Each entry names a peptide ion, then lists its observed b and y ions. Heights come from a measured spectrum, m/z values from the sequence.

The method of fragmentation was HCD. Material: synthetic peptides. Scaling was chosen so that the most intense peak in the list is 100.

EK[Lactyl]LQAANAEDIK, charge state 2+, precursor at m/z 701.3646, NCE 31
[330.166,100] <b2>; [831.421,77] <y8>; [760.384,70] <y7>; [1072.563,55] <y10>; [959.479,48] <y9>
[443.250,39] <b3>; [147.113,34] <y1>; [260.197,33] <y2>; [689.346,31] <y6>; [575.304,29] <y5>
[642.346,18] <b5>; [504.266,16] <y4>; [375.224,12] <y3>; [416.214,12] <y8++>; [571.309,6] <b4>
[713.383,1] <b6>

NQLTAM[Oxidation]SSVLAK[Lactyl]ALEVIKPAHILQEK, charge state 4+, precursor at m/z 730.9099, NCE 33
[935.531,100] <y8>; [987.093,63] <y17++>; [930.551,58] <y16++>; [243.109,56] <b2>; [794.975,50] <y14++>
[895.033,45] <y15++>; [1063.626,38] <y9>; [759.456,37] <y13++>; [1176.710,32] <y10>; [517.298,29] <y4>
[356.193,29] <b3>; [702.914,22] <y12++>; [1123.660,21] <y20++>; [630.382,17] <y5>; [1275.778,17] <y11>
[1404.821,16] <y12>; [1080.144,14] <y19++>; [532.317,13] <y9++>; [638.393,13] <y11++>; [1036.628,11] <y18++>
[468.269,11] <y8++>; [767.441,10] <y6>; [1517.905,10] <y13>; [404.214,9] <y3>; [1588.942,8] <y14>
[147.113,8] <y1>; [675.313,8] <b6>; [457.241,7] <b4>; [948.445,7] <b9>; [276.155,7] <y2>
[1132.567,6] <b11>; [658.398,6] <y17+++>; [528.278,6] <b5>; [849.377,6] <b8>; [530.319,5] <y14+++>
[762.345,5] <b7>; [384.224,5] <y6++>; [1061.530,5] <b10>; [597.024,5] <y15+++>; [588.859,5] <y10++>
[620.703,4] <y16+++>; [280.164,4] <y7+++>; [1197.177,4] <y21++>; [1232.696,3] <y22++>; [838.478,3] <y7>

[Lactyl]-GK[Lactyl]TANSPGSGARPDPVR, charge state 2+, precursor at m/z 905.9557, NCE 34
[371.240,100] <y3>; [1440.671,62] <b14>; [175.119,29] <y1>; [330.166,9] <b2>; [583.320,5] <y5>
[703.326,4] <b6>; [431.214,4] <b3>; [1108.586,4] <y11>; [690.853,2] <y14++>; [841.434,2] <y16++>

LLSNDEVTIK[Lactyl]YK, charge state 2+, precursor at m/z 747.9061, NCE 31
[1268.637,100] <y10>; [724.424,100] <y5>; [227.175,94] <b2>; [510.292,81] <y3>; [147.113,61] <y1>
[1067.562,57] <y8>; [310.176,49] <y2>; [823.492,48] <y6>; [314.207,32] <b3>; [623.376,31] <y4>
[952.535,26] <y7>; [1181.605,17] <y9>; [543.277,16] <b5>; [428.250,7] <b4>; [1381.721,7] <y11>
[872.436,3] <b8>; [691.364,1] <y11++>; [985.520,1] <b9>; [1348.699,1] <b11>; [476.771,1] <y7++>

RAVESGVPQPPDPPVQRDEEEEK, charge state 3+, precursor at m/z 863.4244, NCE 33
[678.326,100] <y11++>; [1233.622,59] <b12>; [924.490,34] <b9>; [699.378,29] <b7>; [832.892,26] <y14++>
[1355.644,25] <y11>; [147.113,12] <y1>; [629.799,11] <y10++>; [600.310,7] <b6>; [276.155,6] <y2>
[1216.582,6] <y22++>; [543.289,6] <b5>; [1258.591,5] <y10>; [1664.776,4] <y14>; [350.193,4] <b7++>

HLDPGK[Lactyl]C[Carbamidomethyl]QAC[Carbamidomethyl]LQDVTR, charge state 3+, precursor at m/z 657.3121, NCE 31
[720.367,100] <b6>; [618.321,94] <y5>; [731.405,70] <y6>; [366.177,62] <b3>; [360.687,62] <b6++>
[490.262,59] <y4>; [375.235,46] <y3>; [175.119,40] <y1>; [276.167,30] <y2>; [251.150,29] <b2>
[520.251,15] <b5>; [463.230,9] <b4>; [891.435,6] <y7>; [504.732,3] <b8++>; [860.393,2] <y14++>
[309.664,2] <y5++>; [1239.525,1] <b10>; [798.351,1] <b13++>; [545.769,1] <y9++>; [725.842,1] <y11++>
[962.472,1] <y8>

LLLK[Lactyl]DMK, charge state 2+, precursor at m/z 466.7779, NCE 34
[706.380,100] <y5>; [819.464,39] <y6>; [593.296,38] <y4>; [278.153,35] <y2>; [147.113,28] <y1>
[393.180,27] <y3>; [227.175,25] <b2>; [353.694,3] <y5++>; [410.236,2] <y6++>; [340.259,1] <b3>

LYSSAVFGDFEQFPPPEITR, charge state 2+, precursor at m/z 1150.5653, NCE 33
[809.452,100] <y7>; [1679.806,21] <y14>; [1532.738,20] <y13>; [712.399,17] <y6>; [175.119,15] <y1>
[956.520,15] <y8>; [1360.690,11] <y11>; [1084.579,9] <y9>; [1213.621,8] <y10>; [615.346,7] <y5>
[1475.717,6] <y12>; [389.251,6] <y3>; [1778.875,6] <y15>; [1216.552,5] <b11>; [277.155,5] <b2>
[522.256,5] <b5>; [276.167,3] <y2>; [364.187,2] <b3>; [621.324,2] <b6>; [607.314,2] <y10++>
[940.441,1] <b9>

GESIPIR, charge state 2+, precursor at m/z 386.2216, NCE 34
[385.256,100] <y3>; [585.372,67] <y5>; [175.119,63] <y1>; [187.071,34] <b2>; [274.103,12] <b3>
[498.340,11] <y4>; [288.203,7] <y2>; [387.187,5] <b4>

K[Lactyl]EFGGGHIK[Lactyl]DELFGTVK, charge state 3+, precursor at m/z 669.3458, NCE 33
[838.936,100] <y15++>; [1108.589,55] <y9>; [330.166,53] <b2>; [765.402,42] <y14++>; [1221.672,34] <y10>
[147.113,31] <y1>; [908.472,30] <y8>; [903.457,26] <y16++>; [404.250,23] <y4>; [551.319,22] <y5>
[246.181,21] <y2>; [679.869,17] <y11++>; [477.234,17] <b3>; [793.445,15] <y7>; [664.403,14] <y6>
[393.182,12] <b7++>; [736.891,12] <y13++>; [347.229,10] <y3>; [785.358,9] <b7>; [671.817,8] <b11++>
[708.380,7] <y12++>; [898.442,7] <b8>; [1098.558,4] <b9>; [607.296,4] <b10++>; [648.299,4] <b6>
[1342.627,4] <b11>; [611.340,4] <y10++>; [1455.711,3] <b12>; [549.783,3] <b9++>; [1358.731,3] <y11>
[1529.796,3] <y14>; [554.798,2] <y9++>

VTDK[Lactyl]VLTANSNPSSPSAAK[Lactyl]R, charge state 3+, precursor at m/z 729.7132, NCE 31
[701.394,100] <y6>; [972.511,82] <y9>; [486.759,63] <y9++>; [788.426,56] <y7>; [175.119,48] <y1>
[351.201,46] <y6++>; [516.266,41] <b4>; [615.335,36] <b5>; [875.458,32] <y8>; [604.341,25] <y5>
[201.123,14] <b2>; [316.150,14] <b3>; [446.272,12] <y3>; [728.419,12] <b6>; [829.467,9] <b7>
[375.235,8] <y2>; [608.314,7] <b11++>; [644.318,6] <y12++>; [900.504,6] <b8>; [551.293,6] <b10++>
[394.717,5] <y7++>; [1101.579,5] <b10>; [936.495,4] <y17++>; [1086.554,4] <y10>; [1014.547,3] <b9>
[1287.629,2] <y12>; [1173.586,2] <y11>; [438.233,2] <y8++>; [1459.714,1] <y14>; [302.674,1] <y5++>

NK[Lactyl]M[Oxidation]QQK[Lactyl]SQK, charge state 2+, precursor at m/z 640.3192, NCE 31
[315.166,100] <b2>; [965.472,69] <y7>; [362.203,59] <y3>; [818.437,40] <y6>; [562.320,35] <y4>
[147.113,33] <y1>; [583.298,26] <y8++>; [690.378,24] <y5>; [462.202,15] <b3>; [275.171,12] <y2>
[718.319,9] <b5>; [590.260,8] <b4>; [918.435,6] <b6>; [483.240,6] <y7++>; [459.721,4] <b6++>
[503.237,3] <b7++>; [1165.588,2] <y8>; [1005.467,1] <b7>; [567.266,1] <b8++>; [409.722,1] <y6++>
[1133.526,1] <b8>; [281.663,1] <y4++>

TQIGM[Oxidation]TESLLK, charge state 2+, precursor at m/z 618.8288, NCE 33
[230.114,100] <b2>; [147.113,51] <y1>; [894.460,42] <y8>; [1007.544,41] <y9>; [260.197,15] <y2>
[460.313,11] <y4>; [343.198,9] <b3>; [690.403,8] <y6>; [589.356,4] <y5>; [977.461,4] <b9>